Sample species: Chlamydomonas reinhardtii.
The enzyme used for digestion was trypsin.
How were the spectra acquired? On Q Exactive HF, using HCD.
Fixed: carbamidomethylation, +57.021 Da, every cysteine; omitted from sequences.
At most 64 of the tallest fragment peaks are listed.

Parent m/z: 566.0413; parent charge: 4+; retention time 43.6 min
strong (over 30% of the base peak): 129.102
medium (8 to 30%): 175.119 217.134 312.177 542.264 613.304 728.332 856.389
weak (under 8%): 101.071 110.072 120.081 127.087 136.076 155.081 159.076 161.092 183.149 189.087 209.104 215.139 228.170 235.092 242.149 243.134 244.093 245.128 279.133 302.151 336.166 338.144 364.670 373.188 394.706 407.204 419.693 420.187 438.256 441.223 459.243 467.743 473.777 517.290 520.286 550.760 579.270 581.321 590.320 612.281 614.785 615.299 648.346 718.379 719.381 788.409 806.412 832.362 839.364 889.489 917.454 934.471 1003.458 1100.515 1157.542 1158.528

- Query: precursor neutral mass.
  Using (m/z − 1.00728) × 4, the mass is 2260.136 Da.

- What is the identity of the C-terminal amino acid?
  Arginine, symbol R.

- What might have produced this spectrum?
  1) VKPTHALQASAGPFQDATEHR (prob. 99%)

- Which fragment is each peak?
  101.071 -> imm(Q); 110.072 -> imm(H); 120.081 -> imm(F); 127.087 -> int. GP-CO; 155.081 -> int. GP; 159.076 -> int. AS; 175.119 -> y1; 209.104 -> int. HA; 217.134 -> int. PF-CO; 228.170 -> b2; 242.149 -> int. LQ; 244.093 -> int. QD; 245.128 -> int. PF; 302.151 -> int. GPF; 312.177 -> y2; 336.166 -> int. PTH; 364.670 -> y6(2+); 373.188 -> int. PFQ; 407.204 -> int. PTHA; 419.693 -> y7-H2O(2+); 420.187 -> y7-NH3(2+); 438.256 -> b8(2+); 441.223 -> y3; 473.777 -> b9(2+); 517.290 -> b10(2+); 520.286 -> int. PTHAL; 542.264 -> y4; 550.760 -> y9(2+); 579.270 -> y10(2+); 581.321 -> b12(2+); 613.304 -> y5; 614.785 -> y11(2+); 648.346 -> int. PTHALQ; 728.332 -> y6; 839.364 -> y7-NH3; 856.389 -> y7; 1003.458 -> y8; 1100.515 -> y9; 1157.542 -> y10

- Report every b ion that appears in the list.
  b2, b8, b9, b10 and b12.

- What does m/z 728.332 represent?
  The peak at m/z 728.332 is y6: the last 6 residues (DATEHR), charge 1+.

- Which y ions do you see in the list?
  y1, y2, y3, y4, y5, y6, y7, y8, y9, y10 and y11.

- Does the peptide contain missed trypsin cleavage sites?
  Zero missed sites.